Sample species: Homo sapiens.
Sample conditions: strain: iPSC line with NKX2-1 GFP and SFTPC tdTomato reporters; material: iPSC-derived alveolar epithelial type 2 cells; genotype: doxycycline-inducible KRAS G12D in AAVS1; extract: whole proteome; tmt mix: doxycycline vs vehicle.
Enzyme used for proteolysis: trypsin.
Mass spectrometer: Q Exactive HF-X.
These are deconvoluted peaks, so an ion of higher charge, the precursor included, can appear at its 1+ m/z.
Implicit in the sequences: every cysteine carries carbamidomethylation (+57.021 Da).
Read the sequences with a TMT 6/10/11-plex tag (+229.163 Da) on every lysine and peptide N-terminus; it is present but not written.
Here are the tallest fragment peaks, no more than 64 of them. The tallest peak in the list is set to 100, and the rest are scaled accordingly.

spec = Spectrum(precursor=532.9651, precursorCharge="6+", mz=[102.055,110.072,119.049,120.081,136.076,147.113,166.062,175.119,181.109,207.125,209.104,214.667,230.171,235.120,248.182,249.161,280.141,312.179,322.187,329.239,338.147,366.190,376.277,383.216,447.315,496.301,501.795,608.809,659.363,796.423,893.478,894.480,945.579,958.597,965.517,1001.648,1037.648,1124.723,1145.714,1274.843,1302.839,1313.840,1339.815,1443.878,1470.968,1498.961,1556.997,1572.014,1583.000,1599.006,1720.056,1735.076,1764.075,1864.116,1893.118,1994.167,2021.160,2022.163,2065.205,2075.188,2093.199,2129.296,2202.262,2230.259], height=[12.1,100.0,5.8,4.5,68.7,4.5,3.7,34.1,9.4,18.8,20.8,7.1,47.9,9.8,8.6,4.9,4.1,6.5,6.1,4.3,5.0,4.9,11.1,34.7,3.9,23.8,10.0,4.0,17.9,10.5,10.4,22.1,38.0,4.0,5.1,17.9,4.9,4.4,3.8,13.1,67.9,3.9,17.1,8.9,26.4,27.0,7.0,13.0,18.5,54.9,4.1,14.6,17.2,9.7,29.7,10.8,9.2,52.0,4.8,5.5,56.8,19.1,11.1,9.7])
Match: VSKGDKPVTYEEAHAPHYIAHR (secure, 99%)
Elemental formula: C136[13C]12H229N36[15N]3O39
Error: +0.7 ppm
Bonds covered: 12 of 21
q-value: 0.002
Residues the ladder does not order: S2-D5, P7-V8, T9-E12, A13-A15
Ions assigned:
H immonium: 110.072
Y immonium: 136.076
b6: 1302.839
whole tag: 230.171
b5: 945.579
y3: 383.216
y1: 175.119
b8: 1498.961
a8: 1470.968
y4: 496.301
internal AH: 209.104
internal PH-CO: 207.125
y5: 659.363
a6: 1274.843
E immonium: 102.055
y6: 796.423
y7: 893.478
internal PH: 235.120
internal AH-CO: 181.109
b12: 2021.160
y2: 312.179
internal IAH: 322.187
internal EAH: 338.147
y3-NH3: 366.190
b1: 329.239
internal AHA: 280.141